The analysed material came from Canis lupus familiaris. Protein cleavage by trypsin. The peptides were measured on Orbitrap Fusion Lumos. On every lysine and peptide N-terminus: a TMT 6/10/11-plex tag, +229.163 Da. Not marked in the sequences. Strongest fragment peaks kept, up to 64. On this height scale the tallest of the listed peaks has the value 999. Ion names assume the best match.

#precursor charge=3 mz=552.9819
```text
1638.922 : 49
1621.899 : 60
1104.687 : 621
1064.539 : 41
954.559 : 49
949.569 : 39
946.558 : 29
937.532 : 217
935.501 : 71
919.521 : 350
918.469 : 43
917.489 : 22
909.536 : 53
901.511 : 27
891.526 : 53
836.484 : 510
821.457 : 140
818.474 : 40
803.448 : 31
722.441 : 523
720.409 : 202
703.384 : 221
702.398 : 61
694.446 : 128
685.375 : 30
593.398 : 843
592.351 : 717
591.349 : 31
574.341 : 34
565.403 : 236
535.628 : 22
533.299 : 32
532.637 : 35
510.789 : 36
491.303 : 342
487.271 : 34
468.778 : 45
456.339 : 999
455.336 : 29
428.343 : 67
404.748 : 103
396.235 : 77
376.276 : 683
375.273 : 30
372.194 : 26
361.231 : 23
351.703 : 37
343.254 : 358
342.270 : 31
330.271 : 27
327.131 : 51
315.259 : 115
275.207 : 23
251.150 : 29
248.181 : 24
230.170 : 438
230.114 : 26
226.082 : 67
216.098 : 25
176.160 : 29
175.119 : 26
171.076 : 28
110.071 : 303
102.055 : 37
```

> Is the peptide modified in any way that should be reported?
No, none to report.

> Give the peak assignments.
102.055 [imm. E], 110.071 [imm. H], 216.098 [internal-NT], 230.114 [internal-TQ], 230.170 [tag ion], 251.150 [internal-LH], 315.259 [a1], 343.254 [b1], 351.703 [y4-H2O++], 376.276 [y1], 428.343 [a2], 456.339 [b2], 491.303 [y2], 533.299 [b7++], 565.403 [a3], 574.341 [y3-H2O], 592.351 [y3], 593.398 [b3], 694.446 [a4], 702.398 [y4-H2O], 703.384 [y4-NH3], 720.409 [y4], 722.441 [b4], 803.448 [y5-H2O], 818.474 [b5-H2O], 821.457 [y5], 836.484 [b5], 909.536 [a6], 917.489 [y6-H2O], 918.469 [y6-NH3], 919.521 [b6-H2O], 935.501 [y6], 937.532 [b6], 1064.539 [y7]

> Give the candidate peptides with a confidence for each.
ILHENTQTDK, probability 0.99

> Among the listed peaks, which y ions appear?
y1, y2, y3, y4, y5, y6 and y7.

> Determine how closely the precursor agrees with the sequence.
Error -0.6 ppm vs. calculated m/z 552.9822.